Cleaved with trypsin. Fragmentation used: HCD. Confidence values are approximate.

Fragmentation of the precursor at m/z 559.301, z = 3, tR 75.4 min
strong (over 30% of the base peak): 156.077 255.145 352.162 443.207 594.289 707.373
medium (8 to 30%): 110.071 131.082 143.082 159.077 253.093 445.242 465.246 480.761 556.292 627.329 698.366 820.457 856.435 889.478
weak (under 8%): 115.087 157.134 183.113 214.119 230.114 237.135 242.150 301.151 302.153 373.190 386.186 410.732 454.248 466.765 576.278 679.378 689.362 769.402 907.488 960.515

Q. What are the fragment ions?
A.
- y1 +H, 156.077
- y2 +V, 255.145
- y3 +M, 386.186
- y4 +G, 443.207
- y5 +I, 556.292
- y6 +A, 627.329
- y7 +A, 698.366
- y8 +A, 769.402
- y9 +S, 856.435
- b2 +DH, 253.093
- b3 +V, 352.162
- b4 +L, 465.246
- b5 +E, 594.289
- b6 +L, 707.373
- b7 +L, 820.457
- b7 2+, 410.732
- b8 +S, 907.488
- b8 2+, 454.248
- y2-H2O, 237.135
- b5-H2O, 576.278
- b6-H2O, 689.362
- b8-H2O, 889.478
- b8-H2O 2+, 445.242
- b9-H2O, 960.515
- b9-H2O 2+, 480.761
- a6, 679.378
- internal AA-CO, 115.087
- internal SA-CO, 131.082
- internal AA, 143.082
- internal SA, 159.077
- internal AAA, 214.119
- internal SAA, 230.114
- internal AIG, 242.150
- internal SAAA, 301.151
- internal IGM, 302.153
- internal AIGM, 373.190
- imm(H), 110.071

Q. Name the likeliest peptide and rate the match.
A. DHVLELLSAAAIGMVH
Confidence in the match: firm

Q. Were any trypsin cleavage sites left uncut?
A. Zero.

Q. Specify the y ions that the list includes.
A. y1, y2, y3, y4, y5, y6, y7, y8 and y9.

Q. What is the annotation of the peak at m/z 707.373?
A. The signal at m/z 707.373 corresponds to b6, namely the first 6 residues (DHVLEL), charge 1+.

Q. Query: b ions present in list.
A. b2, b3, b4, b5, b6, b7 and b8.